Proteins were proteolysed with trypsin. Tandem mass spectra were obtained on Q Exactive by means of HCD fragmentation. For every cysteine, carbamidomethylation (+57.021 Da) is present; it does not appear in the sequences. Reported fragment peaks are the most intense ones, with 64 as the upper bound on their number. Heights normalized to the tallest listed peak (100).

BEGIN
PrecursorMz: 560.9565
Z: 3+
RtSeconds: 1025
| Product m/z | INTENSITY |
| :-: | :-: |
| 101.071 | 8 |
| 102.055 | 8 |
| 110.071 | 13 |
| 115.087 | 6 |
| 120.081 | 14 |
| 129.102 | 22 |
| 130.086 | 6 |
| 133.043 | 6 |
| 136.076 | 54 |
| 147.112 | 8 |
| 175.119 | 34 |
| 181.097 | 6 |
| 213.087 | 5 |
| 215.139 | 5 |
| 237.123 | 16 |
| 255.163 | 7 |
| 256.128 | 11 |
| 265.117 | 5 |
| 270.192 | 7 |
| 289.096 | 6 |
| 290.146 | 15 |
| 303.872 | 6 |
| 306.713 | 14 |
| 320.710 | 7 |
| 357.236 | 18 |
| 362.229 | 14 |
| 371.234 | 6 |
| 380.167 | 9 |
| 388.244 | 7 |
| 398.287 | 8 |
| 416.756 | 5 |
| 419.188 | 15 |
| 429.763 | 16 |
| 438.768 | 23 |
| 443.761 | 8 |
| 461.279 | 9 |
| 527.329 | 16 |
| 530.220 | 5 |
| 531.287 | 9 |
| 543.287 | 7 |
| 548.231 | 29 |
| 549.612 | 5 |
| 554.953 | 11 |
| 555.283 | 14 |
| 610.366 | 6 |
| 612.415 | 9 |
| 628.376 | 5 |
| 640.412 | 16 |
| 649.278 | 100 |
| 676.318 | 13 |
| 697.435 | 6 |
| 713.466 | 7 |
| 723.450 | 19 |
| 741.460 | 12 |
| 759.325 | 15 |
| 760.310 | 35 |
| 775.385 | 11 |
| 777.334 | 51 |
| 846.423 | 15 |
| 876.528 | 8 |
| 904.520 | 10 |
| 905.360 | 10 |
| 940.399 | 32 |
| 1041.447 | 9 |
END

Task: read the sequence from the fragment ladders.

The precursor ion (m/z 560.9565, charge 3+) has a neutral mass of 1679.848 Da.

We read the y series from the C-terminus, starting from water plus a proton (19.018):
y1 175.119: +156.101 = R
y2 290.146: +115.027 = D
y3 419.188: +129.042 = E
y4 548.231: +129.043 = E
y5 649.278: +101.047 = T
y6 777.334: +128.056 = Q
y7 940.399: +163.065 = Y
y8 1041.447: +101.048 = T
From the last y ion to the intact peptide (MH+): 639.41 = a gap that this step does not resolve

Reading the b ions from the N-terminus, with a proton (1.007) as the start:
b2 270.192: +269.185 = a gap consistent with L/I + R
b3 398.287: +128.095 = K
b4 527.329: +129.042 = E
b5 640.412: +113.083 = L/I
b6 741.460: +101.048 = T
b7 904.520: +163.060 = Y

Result: [269.185 Da]KELTYQTEEDR, incomplete where a mass is shown. Any L could be I.

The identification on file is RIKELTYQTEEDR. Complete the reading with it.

The gap of 269.185 is RI, calculated 269.185.
Whole peptide: calculated 1679.848 Da, measured 1679.848.

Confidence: very strong, 99%
Peak identities: Imm-Q at 101.071 | Imm-E at 102.055 | Imm-Y at 136.076 | y1 at 175.119 | int. LT at 215.139 | int. TY-CO at 237.123 | b4-H2O 2+ at 255.163 | int. TY at 265.117 | b2 at 270.192 | y2 at 290.146 | b5 2+ at 320.710 | b6-H2O 2+ at 362.229 | b6 2+ at 371.234 | y6-H2O 2+ at 380.167 | b3 at 398.287 | y3 at 419.188 | b7-H2O 2+ at 443.761 | b4 at 527.329 | y4-H2O at 530.220 | y4 at 548.231 | prec-H2O 3+ at 554.953 | prec-NH3 3+ at 555.283 | a5 at 612.415 | b5 at 640.412 | y5 at 649.278 | a6 at 713.466 | b6-H2O at 723.450 | b6 at 741.460 | y6-H2O at 759.325 | y6-NH3 at 760.310 | y6 at 777.334 | a7 at 876.528 | b7 at 904.520 | y7 at 940.399 | y8 at 1041.447